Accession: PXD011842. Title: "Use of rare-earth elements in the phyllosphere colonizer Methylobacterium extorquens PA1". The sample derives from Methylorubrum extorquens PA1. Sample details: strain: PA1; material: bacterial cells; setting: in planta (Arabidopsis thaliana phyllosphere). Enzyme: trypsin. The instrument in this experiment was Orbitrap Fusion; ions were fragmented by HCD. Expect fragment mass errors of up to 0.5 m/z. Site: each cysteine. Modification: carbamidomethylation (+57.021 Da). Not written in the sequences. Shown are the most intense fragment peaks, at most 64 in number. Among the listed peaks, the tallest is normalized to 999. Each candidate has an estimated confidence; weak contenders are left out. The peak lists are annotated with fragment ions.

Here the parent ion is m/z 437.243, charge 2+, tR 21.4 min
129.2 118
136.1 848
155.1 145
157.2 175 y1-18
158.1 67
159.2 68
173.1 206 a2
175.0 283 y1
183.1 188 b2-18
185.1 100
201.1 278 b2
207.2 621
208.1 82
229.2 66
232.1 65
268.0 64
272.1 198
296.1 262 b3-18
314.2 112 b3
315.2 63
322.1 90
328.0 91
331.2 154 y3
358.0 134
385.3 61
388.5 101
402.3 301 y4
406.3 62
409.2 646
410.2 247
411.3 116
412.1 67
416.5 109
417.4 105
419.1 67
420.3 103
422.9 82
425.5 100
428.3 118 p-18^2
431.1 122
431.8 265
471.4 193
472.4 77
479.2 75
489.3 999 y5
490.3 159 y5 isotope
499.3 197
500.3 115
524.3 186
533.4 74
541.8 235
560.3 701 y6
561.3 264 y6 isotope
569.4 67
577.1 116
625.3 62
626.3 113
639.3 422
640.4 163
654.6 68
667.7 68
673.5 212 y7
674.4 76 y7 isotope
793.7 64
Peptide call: EALASAGVR
Assignment confidence: 0.99
Modified residues: none
Formula: C36H64N12O13
Theoretical neutral mass: 872.4716 Da
Explained intensity: 38%
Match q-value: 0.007
Protein match: Alpha-2-macroglobulin family protein (KEC54_08140, A0AAX3WL24)
Protein positions: 49-57
Protein's organism: Methylorubrum extorquens
Neutral mass: 872.471 Da
Order not fixed by the main ion series: E1-A2, G7-V8